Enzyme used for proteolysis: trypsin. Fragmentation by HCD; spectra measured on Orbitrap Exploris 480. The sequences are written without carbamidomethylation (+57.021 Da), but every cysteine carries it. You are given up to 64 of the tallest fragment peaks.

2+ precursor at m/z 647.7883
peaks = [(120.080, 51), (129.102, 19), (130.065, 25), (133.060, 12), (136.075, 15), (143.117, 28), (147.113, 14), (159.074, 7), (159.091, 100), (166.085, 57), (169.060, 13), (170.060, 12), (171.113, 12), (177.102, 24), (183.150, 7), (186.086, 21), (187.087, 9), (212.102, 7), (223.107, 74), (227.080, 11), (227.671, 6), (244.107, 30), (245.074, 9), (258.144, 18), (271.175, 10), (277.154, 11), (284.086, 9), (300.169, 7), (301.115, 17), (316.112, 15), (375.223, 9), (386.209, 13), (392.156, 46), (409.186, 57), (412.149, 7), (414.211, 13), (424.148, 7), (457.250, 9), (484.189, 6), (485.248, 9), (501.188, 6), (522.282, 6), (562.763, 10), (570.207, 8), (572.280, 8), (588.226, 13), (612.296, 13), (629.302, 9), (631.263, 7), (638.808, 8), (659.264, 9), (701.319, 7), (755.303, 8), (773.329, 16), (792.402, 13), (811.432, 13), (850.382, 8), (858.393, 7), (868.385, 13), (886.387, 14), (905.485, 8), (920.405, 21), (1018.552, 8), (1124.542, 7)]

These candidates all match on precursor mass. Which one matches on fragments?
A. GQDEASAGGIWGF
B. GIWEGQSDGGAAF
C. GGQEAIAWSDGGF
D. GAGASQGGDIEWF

Result: A, GQDEASAGGIWGF.

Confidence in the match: 99%
Peak identities:
imm. F	120.08
internal GI-CO	143.12
internal AS	159.07
imm. W	159.09
y1	166.09
b2-NH3	169.06
internal GI	171.11
b2	186.09
y2	223.11
internal WG	244.11
internal DE	245.07
b3-NH3	284.09
internal IW	300.17
b3	301.12
internal DEA	316.11
y3	409.19
b4-H2O	412.15
internal GGIW	414.21
b5	501.19
b6-H2O	570.21
b6	588.23
a7	631.26
b7	659.26
b9-H2O	755.30
a10	858.39
b10-H2O	868.39
b10	886.39